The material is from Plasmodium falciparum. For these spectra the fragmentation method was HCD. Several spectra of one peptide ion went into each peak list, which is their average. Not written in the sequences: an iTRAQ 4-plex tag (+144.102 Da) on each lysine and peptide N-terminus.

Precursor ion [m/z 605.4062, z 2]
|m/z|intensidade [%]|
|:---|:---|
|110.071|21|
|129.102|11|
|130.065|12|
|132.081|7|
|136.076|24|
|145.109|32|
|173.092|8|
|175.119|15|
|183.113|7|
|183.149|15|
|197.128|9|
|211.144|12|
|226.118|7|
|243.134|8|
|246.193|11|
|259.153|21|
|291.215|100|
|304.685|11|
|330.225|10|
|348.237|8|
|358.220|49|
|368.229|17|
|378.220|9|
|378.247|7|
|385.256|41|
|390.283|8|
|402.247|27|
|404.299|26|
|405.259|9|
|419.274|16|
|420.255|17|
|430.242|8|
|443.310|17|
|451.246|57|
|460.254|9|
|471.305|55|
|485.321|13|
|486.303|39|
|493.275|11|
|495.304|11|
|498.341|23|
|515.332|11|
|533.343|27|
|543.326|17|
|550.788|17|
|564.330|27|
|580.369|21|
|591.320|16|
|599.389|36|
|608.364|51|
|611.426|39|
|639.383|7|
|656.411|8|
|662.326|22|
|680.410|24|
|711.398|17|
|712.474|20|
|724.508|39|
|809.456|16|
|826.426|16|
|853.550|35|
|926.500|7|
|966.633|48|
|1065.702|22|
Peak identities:
175.119	y1 +R
385.256	y3 +PI
498.341	y4 +L
611.426	y5 +L
724.508	y6 +L
853.550	y7 +E
966.633	y8 +L
486.303	b3 +VLE
599.389	b4 +L
712.474	b5 +L
368.229	y3-NH3
145.109	whole tag
Best match: VLELLLPIR (confidence 99%)
PTMs: only the fixed ones
Elemental formula: C55[13C]3H104N13[15N]O13
Monoisotopic mass: 1208.7978 Da
Explained intensity: 28%
Cleavages seen: 7 of 8